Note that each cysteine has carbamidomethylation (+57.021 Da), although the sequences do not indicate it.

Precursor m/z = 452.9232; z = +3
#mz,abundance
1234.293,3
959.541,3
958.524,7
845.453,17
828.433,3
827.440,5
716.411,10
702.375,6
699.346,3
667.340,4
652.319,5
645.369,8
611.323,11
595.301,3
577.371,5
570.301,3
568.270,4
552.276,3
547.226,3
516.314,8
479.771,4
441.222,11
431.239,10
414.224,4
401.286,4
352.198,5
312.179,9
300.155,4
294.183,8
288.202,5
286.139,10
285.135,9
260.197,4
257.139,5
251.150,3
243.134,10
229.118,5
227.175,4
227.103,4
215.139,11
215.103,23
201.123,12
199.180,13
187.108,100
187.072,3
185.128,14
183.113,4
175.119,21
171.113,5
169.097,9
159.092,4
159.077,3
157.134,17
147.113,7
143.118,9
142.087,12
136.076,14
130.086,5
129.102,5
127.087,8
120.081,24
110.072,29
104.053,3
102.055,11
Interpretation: DVALIEATLHFK - confident, 99%
Modified residues: none; Elemental formula: C63H101N15O18; Theoretical neutral mass: 1355.7449 Da; Error: +2.1 ppm; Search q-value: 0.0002; Observed mass: 1355.748 Da; Residues whose order the peaks leave open: D1-V2, T8-L9
Fragment assignments:
102.055	imm. E
110.072	imm. H
120.081	imm. F
129.102	y1-H2O
130.086	y1-NH3
143.118	int VA-CO
147.113	y1
157.134	int AL-CO
171.113	int VA
185.128	int AL
187.108	a2
199.180	int LI-CO
215.103	b2
215.139	int TL
227.175	int LI
243.134	int IE
251.150	int LH
257.139	int HF-CO
285.135	int HF
286.139	b3
294.183	y2
352.198	int TLH
414.224	y7-H2O++
431.239	y3
479.771	y8++
645.369	y5
716.411	y6
827.440	y7-H2O
828.433	y7-NH3
845.453	y7
958.524	y8

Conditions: enzyme=trypsin. Tandem mass spectra were obtained by HCD.